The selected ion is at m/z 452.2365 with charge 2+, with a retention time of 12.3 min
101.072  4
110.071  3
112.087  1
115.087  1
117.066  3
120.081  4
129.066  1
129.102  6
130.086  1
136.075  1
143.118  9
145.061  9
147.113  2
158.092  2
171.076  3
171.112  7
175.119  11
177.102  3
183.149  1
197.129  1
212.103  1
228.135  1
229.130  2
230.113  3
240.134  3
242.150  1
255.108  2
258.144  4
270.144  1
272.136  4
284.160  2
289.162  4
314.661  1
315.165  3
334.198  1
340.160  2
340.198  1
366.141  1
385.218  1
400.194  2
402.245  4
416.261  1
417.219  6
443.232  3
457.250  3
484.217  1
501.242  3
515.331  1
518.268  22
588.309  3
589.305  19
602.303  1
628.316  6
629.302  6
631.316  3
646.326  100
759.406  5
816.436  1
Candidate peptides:
* SGLGATQNR: 99%
Modifications: none
Formula: C35H62N14O14
Precursor error: +1.6 ppm
Bond coverage: 8 of 8
Residues the ladder does not order: none
Labelled peaks:
m/z 646.326: y6
m/z 518.268: y4
m/z 589.305: y5
m/z 175.119: y1
m/z 145.061: b2
m/z 143.118: internal GL-CO
m/z 171.112: internal GL
m/z 629.302: y6-NH3
m/z 417.219: y3
m/z 628.316: y6-H2O
m/z 759.406: y7
m/z 272.136: y2-NH3
m/z 101.072: imm Q
m/z 289.162: y2
m/z 258.144: b3
m/z 117.066: a2
m/z 230.113: internal TQ
m/z 315.165: b4
m/z 240.134: b3-H2O
m/z 501.242: y4-NH3
m/z 443.232: precursor-H2O^2+
m/z 158.092: y1-NH3
m/z 400.194: y3-NH3
m/z 816.436: y8
m/z 129.066: internal GA
m/z 228.135: internal GLG
m/z 212.103: internal TQ-H2O
m/z 112.087: imm R-NH3
m/z 314.661: y6-H2O^2+
m/z 242.150: internal LGA

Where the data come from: Digestion was done with trypsin. Instrument of acquisition: Q Exactive.